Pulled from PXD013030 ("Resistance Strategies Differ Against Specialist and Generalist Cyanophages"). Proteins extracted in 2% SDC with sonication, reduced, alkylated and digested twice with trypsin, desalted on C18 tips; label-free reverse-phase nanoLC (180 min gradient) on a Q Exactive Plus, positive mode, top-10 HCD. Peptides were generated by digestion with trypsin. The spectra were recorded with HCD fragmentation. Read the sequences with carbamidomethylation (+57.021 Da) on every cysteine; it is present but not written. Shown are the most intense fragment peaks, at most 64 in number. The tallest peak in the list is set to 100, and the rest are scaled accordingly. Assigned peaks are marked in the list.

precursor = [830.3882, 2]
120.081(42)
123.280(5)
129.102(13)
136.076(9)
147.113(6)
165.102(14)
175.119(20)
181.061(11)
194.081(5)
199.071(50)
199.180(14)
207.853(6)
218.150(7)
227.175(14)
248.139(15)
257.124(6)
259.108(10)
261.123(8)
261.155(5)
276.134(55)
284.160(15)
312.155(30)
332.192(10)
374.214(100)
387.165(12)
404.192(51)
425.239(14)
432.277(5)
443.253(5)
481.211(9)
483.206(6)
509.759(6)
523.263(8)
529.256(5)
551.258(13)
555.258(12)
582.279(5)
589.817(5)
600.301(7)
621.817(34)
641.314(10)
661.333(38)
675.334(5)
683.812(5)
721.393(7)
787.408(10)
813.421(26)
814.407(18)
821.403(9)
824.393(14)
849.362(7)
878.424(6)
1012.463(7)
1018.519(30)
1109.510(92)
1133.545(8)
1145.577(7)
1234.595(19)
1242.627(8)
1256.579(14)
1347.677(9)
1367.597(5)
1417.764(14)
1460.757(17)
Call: no reliable match
Measured neutral mass: 1658.762 Da